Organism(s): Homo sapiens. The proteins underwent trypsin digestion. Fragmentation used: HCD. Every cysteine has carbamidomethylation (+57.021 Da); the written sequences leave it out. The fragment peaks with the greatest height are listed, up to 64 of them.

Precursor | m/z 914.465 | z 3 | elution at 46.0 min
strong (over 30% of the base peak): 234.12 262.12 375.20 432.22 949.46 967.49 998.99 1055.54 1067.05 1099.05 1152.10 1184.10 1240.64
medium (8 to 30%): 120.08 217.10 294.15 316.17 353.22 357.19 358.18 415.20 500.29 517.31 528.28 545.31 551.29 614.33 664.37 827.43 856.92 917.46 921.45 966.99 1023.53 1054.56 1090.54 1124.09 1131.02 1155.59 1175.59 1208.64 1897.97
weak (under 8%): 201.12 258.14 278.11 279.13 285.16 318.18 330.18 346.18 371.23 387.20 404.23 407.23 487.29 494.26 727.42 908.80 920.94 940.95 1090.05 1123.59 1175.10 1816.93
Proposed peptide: NFLGISIVGQSNERGDGGIYIGSIM[Oxidation]K (near certain, 99%)
Molecular formula: C119H193N33O39S
Monoisotopic mass: 2740.3854 Da
Matched intensity: 93%
Bonds covered: 16 of 25
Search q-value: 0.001
Specificity: one end was not made by the enzyme
Residues whose order the peaks leave open: N1-F2, S11-D16, G17-I19, M25-K26
Assigned peaks:
y2: 294.15
y3: 407.23
y4: 494.26
y5: 551.29
y6: 664.37
y7: 827.43
y10: 1054.56
y16(2+): 856.92
y17(2+): 920.94
y18(2+): 949.46
y19(2+): 998.99
y20(2+): 1055.54
y21(2+): 1099.05
y22(2+): 1155.59
y23(2+): 1184.10
y24(2+): 1240.64
b2: 262.12
b3: 375.20
b4: 432.22
b5: 545.31
y5-64: 487.29
y18-64(2+): 917.46
y18-17(2+): 940.95
y19-64(2+): 966.99
y20-64(2+): 1023.53
y21-64(2+): 1067.05
y21-18(2+): 1090.05
y21-17(2+): 1090.54
y22-64(2+): 1123.59
y23-64(2+): 1152.10
y23-18(2+): 1175.10
y23-17(2+): 1175.59
y24-64(2+): 1208.64
b3-18: 357.19
b3-17: 358.18
b4-17: 415.20
b5-17: 528.28
b6-18: 614.33
b7-18: 727.42
a2: 234.12
a4: 404.23
a5: 517.31
precursor-17(3+): 908.80
int. IS: 201.12
int. GIS: 258.14
int. VGQ: 285.16
int. FLG: 318.18
int. LGIS: 371.23
immonium F: 120.08
y17(2+) iso1: 921.45
y19-64(2+) iso1: 967.49
y22-64(2+) iso1: 1124.09